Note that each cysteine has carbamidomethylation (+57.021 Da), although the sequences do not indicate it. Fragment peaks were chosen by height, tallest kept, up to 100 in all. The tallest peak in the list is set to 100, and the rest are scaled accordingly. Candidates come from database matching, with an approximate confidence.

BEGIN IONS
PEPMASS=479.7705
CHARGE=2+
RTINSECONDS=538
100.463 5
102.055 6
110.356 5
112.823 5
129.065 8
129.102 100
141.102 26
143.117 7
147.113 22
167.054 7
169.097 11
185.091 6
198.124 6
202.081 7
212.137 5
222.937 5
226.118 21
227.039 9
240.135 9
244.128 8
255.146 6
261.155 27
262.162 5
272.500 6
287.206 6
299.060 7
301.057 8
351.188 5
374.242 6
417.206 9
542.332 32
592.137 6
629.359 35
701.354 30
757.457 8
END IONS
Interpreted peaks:
147.113 → y1 +K
261.155 → y2 +N
374.242 → y3 +L
542.332 → y5 +PA
629.359 → y6 +S
757.457 → y7 +K
202.081 → b2 +NS
417.206 → b4 +KS
129.102 → y1-H2O
244.128 → y2-NH3
Top hit: NSKSPALNK
Match probability: 0.99
PTMs: none
Formula: C40H71N13O14
Theoretical neutral mass: 957.5243 Da
Explained intensity: 54%
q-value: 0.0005
Taxon: Bacillus subtilis
Neutral mass: 957.526 Da
Order not fixed by the main ion series: N1-S2, P5-A6

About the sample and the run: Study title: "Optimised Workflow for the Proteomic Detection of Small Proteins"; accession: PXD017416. Species sampled: Bacillus subtilis subsp. subtilis str. 168. The sample: strain: 168 trp+; material: cells (intracellular proteins); extract: Lys-C digest; method: Q Exactive, HCD. These are HCD spectra.